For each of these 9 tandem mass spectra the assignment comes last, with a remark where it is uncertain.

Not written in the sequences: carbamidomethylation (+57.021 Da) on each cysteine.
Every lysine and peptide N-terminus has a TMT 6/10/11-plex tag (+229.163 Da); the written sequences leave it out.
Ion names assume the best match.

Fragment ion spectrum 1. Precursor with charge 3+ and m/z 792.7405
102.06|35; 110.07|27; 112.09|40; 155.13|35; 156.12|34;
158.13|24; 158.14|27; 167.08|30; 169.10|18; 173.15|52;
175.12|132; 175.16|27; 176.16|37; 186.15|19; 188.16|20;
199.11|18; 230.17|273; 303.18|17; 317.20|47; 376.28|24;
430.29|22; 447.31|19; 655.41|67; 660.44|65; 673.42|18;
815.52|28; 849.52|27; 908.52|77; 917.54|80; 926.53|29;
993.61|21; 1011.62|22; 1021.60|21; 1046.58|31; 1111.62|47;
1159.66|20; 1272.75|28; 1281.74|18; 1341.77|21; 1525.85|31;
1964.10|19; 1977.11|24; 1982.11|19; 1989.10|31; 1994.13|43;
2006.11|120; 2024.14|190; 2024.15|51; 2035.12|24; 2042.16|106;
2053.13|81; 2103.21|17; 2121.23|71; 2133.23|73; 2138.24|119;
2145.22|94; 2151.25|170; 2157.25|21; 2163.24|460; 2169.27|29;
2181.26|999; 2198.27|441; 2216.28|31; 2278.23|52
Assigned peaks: 102.06 [immonium E], 112.09 [immonium R-NH3], 175.12 [y1], 230.17 [whole tag], 303.18 [y2], 317.20 [b1], 430.29 [b2], 655.41 [b4-H3PO4], 660.44 [y3], 917.54 [y5], 1046.58 [y6], 1159.66 [y7], 1272.75 [y8], 1341.77 [y9-H3PO4], 1525.85 [y11-H3PO4]
Sequence: SLS[Phospho]RPSS[Phospho]LIEQEKQR, 40%; SLSRPS[Phospho]S[Phospho]LIEQEKQR, 35%; SLS[Phospho]RPS[Phospho]SLIEQEKQR, 10%
Too few site-determining ions to place the modification firmly.
Protein: A-kinase anchor protein 13 (AKAP13, Q12802)

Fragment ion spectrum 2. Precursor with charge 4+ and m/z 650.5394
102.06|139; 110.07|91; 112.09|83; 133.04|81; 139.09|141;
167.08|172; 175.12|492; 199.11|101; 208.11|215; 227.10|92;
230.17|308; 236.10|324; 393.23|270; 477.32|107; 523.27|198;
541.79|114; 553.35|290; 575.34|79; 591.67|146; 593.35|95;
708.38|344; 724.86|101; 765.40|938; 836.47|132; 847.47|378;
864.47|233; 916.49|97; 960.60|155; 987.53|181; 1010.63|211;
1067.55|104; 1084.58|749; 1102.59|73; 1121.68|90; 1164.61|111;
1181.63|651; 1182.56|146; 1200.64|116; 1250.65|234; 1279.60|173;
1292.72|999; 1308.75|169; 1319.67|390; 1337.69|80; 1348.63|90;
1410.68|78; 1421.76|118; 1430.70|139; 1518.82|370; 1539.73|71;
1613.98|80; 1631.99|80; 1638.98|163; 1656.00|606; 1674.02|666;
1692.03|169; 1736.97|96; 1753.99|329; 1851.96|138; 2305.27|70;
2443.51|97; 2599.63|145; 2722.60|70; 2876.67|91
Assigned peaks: 102.06 [immonium E], 110.07 [immonium H], 112.09 [immonium R-NH3], 133.04 [immonium C(cam)], 175.12 [y1], 230.17 [whole tag], 393.23 [b1], 523.27 [y4], 575.34 [b3-H2O], 593.35 [b3], 708.38 [b4], 765.40 [b5], 836.47 [a6], 847.47 [y7], 864.47 [b6], 916.49 [y8-H3PO4], 987.53 [y9-H3PO4], 1084.58 [y10-H3PO4], 1181.63 [y11-H3PO4], 1182.56 [y10], 1279.60 [y11], 1348.63 [y12-H3PO4]
Sequence: YISDGVECS[Phospho]PPAS[Phospho]PARPNHR, 99%
Precursor mass error: -0.2 ppm | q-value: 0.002 | Protein: MARVEL domain-containing protein 2 (MARVELD2, Q8N4S9) | Residues the ladder does not order: I2-S3, E7-S9, P11-S13, P14-R16, P17-H19

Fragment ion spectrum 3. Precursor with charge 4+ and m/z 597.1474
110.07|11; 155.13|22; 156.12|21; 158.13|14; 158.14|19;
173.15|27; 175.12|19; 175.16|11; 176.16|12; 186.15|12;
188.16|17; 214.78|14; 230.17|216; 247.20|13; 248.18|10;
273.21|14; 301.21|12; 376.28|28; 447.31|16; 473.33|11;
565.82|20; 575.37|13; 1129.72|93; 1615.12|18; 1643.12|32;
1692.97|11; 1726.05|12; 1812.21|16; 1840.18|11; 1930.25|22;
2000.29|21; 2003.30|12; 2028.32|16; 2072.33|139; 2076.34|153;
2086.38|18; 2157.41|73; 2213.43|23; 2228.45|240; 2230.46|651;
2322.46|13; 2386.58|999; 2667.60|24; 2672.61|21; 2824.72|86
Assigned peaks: 230.17 [whole tag], 273.21 [a1], 301.21 [b1], 376.28 [y1], 447.31 [y2], 575.37 [y4], 1615.12 [a8], 1643.12 [b8]
Sequence: AGAAKAKKPAGAAK, 90%
Precursor mass error: -0.0 ppm | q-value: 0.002 | Protein: Histone H1.4 (H1-4, P10412) | Residues the ladder does not order: G2-K8, P9-A10, G11-A12

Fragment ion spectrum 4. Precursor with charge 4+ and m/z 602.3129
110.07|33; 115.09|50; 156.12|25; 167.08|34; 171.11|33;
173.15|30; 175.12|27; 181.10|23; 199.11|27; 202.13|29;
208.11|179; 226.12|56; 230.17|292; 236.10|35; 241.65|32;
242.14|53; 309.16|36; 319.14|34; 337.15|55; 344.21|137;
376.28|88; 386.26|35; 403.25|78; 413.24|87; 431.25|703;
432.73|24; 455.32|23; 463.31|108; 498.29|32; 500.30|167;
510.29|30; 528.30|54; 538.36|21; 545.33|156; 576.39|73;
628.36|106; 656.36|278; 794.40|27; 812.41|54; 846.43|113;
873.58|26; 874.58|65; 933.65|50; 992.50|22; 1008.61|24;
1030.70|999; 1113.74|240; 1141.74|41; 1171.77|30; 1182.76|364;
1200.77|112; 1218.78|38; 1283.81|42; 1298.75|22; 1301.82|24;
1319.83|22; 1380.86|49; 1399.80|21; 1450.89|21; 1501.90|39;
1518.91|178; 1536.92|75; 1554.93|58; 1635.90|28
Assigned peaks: 171.11 [internal PT-CO], 181.10 [internal PT-H2O], 199.11 [internal PT], 226.12 [internal PQ], 230.17 [whole tag], 344.21 [b1], 376.28 [y1], 403.25 [a2], 413.24 [b2-H2O], 431.25 [b2], 455.32 [internal PK], 463.31 [y2], 500.30 [a3], 510.29 [b3-H2O], 528.30 [b3], 576.39 [y3], 628.36 [a4], 656.36 [b4], 812.41 [b6-H3PO4], 933.65 [y4], 1030.70 [y5], 1113.74 [y6-H3PO4], 1200.77 [y7-H3PO4], 1298.75 [y7], 1301.82 [y8-H3PO4], 1399.80 [y8]
Sequence: NSPQSS[Phospho]PTST[Phospho]PKLSK, 65%; NSPQS[Phospho]SPTST[Phospho]PKLSK, 15%; NSPQSS[Phospho]PTS[Phospho]TPKLSK, 10%
Too few site-determining ions to place the modification firmly.
Protein: Influenza virus NS1A-binding protein (IVNS1ABP, Q9Y6Y0)

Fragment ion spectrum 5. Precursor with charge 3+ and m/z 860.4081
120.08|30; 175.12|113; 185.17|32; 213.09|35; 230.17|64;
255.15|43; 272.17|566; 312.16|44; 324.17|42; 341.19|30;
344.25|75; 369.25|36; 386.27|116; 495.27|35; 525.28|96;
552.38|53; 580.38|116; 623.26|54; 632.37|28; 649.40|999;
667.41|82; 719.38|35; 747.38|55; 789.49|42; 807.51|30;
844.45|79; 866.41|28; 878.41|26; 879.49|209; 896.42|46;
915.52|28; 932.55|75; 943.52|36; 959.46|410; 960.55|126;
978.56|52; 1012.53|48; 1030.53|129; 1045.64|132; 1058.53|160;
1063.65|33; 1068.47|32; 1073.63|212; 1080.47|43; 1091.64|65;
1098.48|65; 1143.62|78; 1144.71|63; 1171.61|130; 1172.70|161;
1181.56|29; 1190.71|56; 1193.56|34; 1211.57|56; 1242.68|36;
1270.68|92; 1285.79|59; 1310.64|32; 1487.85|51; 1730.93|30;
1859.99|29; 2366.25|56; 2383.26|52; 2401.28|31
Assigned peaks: 175.12 [y1], 213.09 [internal PD], 230.17 [whole tag], 255.15 [y2-NH3], 272.17 [y2], 312.16 [internal PDV], 341.19 [y3-H3PO4], 386.27 [b1], 525.28 [y5-H3PO4], 552.38 [a3], 580.38 [b3], 623.26 [y5], 649.40 [b4-H3PO4], 719.38 [a4], 747.38 [b4], 896.42 [y8-H3PO4], 959.46 [b6], 960.55 [b7-H3PO4], 1030.53 [a7], 1058.53 [b7], 1073.63 [b8-H3PO4], 1098.48 [y10-H3PO4], 1143.62 [a8], 1171.61 [b8], 1172.70 [b9-H3PO4], 1211.57 [y11-H3PO4], 1242.68 [a9], 1270.68 [b9], 1285.79 [b10-H3PO4], 1310.64 [y12-H3PO4], 1487.85 [b12-H3PO4], 1730.93 [b14-H3PO4]
Sequence: RPPS[Phospho]PDVIVLSDNEQPSS[Phospho]PR, 98%
Precursor mass error: -0.3 ppm | Protein: Transcriptional repressor p66-alpha (GATAD2A, Q86YP4) | Residues the ladder does not order: P5-D6, L10-Q15, P16-S18

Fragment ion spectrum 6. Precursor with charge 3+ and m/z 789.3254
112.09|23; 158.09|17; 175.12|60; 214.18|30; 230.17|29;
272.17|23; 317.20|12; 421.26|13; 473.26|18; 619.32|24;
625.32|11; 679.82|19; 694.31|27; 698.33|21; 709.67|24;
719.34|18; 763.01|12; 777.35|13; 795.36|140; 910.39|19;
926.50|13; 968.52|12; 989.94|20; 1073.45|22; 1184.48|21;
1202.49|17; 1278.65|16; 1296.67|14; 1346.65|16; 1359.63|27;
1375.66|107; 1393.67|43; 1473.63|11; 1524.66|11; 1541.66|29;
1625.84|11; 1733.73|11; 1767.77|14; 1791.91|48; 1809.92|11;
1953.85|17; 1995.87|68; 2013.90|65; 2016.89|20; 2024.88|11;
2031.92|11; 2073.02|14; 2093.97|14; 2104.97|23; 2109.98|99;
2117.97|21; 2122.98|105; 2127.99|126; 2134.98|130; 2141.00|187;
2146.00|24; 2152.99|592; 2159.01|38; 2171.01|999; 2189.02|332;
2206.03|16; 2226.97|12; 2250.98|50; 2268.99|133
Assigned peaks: 112.09 [immonium R-NH3], 158.09 [y1-NH3], 175.12 [y1], 230.17 [whole tag], 317.20 [b1], 473.26 [b3-H3PO4], 694.31 [y8], 777.35 [y9-H2O], 795.36 [y9], 910.39 [y10], 1073.45 [y11], 1184.48 [y12-H2O], 1202.49 [y12], 1473.63 [b11-H3PO4], 1541.66 [y16-H3PO4]
Sequence: SS[Phospho]SRGGS[Phospho]REYDTGGGSSSSR, 45%; SSS[Phospho]RGGS[Phospho]REYDTGGGSSSSR, 40%
Too few site-determining ions to place the modification firmly.
Protein: RNA-binding protein 15 (RBM15, Q96T37)

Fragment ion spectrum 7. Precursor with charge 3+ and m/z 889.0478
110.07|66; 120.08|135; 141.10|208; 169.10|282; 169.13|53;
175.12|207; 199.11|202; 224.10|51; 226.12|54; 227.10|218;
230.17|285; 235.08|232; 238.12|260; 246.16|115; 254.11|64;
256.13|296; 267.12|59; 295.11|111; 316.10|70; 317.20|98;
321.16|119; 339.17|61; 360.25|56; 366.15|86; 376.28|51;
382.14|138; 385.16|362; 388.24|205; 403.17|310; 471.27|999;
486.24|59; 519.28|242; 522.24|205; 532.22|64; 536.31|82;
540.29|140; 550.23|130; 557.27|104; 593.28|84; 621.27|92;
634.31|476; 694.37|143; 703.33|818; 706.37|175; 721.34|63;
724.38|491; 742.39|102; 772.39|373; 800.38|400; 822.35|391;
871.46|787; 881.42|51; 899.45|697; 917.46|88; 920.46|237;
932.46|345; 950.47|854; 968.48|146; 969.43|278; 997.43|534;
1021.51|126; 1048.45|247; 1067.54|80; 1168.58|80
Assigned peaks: 120.08 [immonium F], 141.10 [internal PA-CO], 169.10 [internal PA], 175.12 [y1], 199.11 [internal PE-CO], 226.12 [internal PGA], 227.10 [internal PE], 230.17 [whole tag], 235.08 [internal SM[Oxidation]], 238.12 [internal PAS-H2O], 246.16 [y2], 256.13 [internal PAS], 267.12 [internal M[Oxidation]F-CO], 295.11 [internal M[Oxidation]F], 317.20 [b1], 360.25 [a2], 366.15 [internal M[Oxidation]FA], 382.14 [internal SM[Oxidation]F], 388.24 [b2], 403.17 [y8-NH3²⁺], 471.27 [y5], 519.28 [b3], 540.29 [y6-H3PO4], 550.23 [internal PASM[Oxidation]F], 621.27 [internal PASM[Oxidation]FA], 634.31 [b4], 703.33 [b5-H3PO4], 724.38 [y8-H3PO4], 800.38 [b6-H3PO4], 822.35 [y8], 899.45 [b7-H3PO4], 950.47 [y10-H3PO4], 969.43 [a7], 997.43 [b7], 1021.51 [y11-H3PO4], 1048.45 [y10], 1067.54 [b9-H3PO4], 1168.58 [y12-H3PO4]
Sequence: SAMDS[Phospho]PVPASM[Oxidation]FAPEPSS[Phospho]PGAAR, 95%
Precursor mass error: +0.4 ppm | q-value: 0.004 | Protein: GTP-binding protein 1 (GTPBP1, O00178) | Residues the ladder does not order: S5-V7, P8-A13, P14-E15, P16-S18, P19-A21

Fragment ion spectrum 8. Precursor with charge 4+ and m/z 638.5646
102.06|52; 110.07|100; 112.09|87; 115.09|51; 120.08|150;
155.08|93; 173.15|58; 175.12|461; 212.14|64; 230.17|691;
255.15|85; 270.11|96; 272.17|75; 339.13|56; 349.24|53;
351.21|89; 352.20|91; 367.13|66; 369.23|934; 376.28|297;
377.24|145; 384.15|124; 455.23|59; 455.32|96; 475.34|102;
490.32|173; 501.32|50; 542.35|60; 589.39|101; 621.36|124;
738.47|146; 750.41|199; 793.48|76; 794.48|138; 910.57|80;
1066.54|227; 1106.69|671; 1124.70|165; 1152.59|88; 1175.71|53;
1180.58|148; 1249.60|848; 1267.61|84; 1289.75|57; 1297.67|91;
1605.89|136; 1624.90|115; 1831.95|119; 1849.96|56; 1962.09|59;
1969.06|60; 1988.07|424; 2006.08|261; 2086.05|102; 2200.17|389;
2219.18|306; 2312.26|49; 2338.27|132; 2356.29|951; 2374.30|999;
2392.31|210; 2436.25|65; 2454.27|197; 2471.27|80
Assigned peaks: 102.06 [immonium E], 112.09 [immonium R-NH3], 120.08 [immonium F], 175.12 [y1], 230.17 [whole tag], 255.15 [y2-NH3], 272.17 [y2], 349.24 [a1], 351.21 [y3-H2O], 352.20 [y3-NH3], 369.23 [y3], 377.24 [b1], 490.32 [b2], 621.36 [b3], 750.41 [b4], 910.57 [y6-H3PO4], 1066.54 [b6], 1106.69 [y8-H3PO4], 1152.59 [a7], 1180.58 [b7], 1249.60 [b8-H3PO4]
Sequence: FLMECRNS[Phospho]PVTKT[Phospho]PPR, 85%; FLMECRNS[Phospho]PVT[Phospho]KTPPR, 10%
Too few site-determining ions to place the modification firmly.
Precursor mass error: -0.1 ppm | Protein: Eukaryotic translation initiation factor 4E-binding protein 1 (EIF4EBP1, Q13541) | Residues the ladder does not order: C5-R6, S8-T13

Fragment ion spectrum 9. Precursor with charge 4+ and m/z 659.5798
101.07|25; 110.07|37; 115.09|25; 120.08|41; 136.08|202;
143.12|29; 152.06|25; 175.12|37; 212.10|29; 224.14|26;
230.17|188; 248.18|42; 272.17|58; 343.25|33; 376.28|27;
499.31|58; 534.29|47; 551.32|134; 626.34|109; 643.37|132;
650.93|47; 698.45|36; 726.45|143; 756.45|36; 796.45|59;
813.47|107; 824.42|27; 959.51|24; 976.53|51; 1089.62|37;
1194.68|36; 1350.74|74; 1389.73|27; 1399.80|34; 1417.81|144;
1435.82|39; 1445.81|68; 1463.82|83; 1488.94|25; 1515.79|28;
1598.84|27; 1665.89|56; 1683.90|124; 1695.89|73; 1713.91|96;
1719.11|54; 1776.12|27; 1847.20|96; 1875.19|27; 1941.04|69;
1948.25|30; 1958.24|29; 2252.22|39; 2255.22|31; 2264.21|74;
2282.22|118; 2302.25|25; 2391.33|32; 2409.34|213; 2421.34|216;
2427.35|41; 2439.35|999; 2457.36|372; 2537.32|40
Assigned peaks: 136.08 [immonium Y], 175.12 [y1], 212.10 [internal PGG], 230.17 [whole tag], 272.17 [y2], 343.25 [b1], 499.31 [b3-H3PO4], 626.34 [y6-NH3], 643.37 [y6], 726.45 [b5-H3PO4], 756.45 [y7], 796.45 [y8-NH3], 813.47 [y8], 824.42 [b5], 959.51 [y9-NH3], 976.53 [y9], 1089.62 [y10], 1194.68 [b11-H3PO4], 1389.73 [y14-H3PO4], 1713.91 [y18-H3PO4], 1941.04 [y20-H3PO4]
Sequence: LS[Phospho]SARPGGLGSSS[Phospho]LYGLGASRPR, 25%; LS[Phospho]SARPGGLGSS[Phospho]SLYGLGASRPR, 25%; LSS[Phospho]ARPGGLGSSS[Phospho]LYGLGASRPR, 20%; LSS[Phospho]ARPGGLGSS[Phospho]SLYGLGASRPR, 20%
Too few site-determining ions to place the modification firmly.
Protein: Keratin, type II cytoskeletal 7 (KRT7, P08729)

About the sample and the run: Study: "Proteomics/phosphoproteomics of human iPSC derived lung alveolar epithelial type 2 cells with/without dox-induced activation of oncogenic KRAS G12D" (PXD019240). Sample origin: Homo sapiens. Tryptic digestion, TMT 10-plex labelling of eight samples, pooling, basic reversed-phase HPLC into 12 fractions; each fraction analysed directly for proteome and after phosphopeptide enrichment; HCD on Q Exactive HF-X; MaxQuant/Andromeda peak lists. Proteins were cut into peptides with trypsin. The instrument in this experiment was Q Exactive HF-X. Note that fragments of known charge are reported as if singly charged.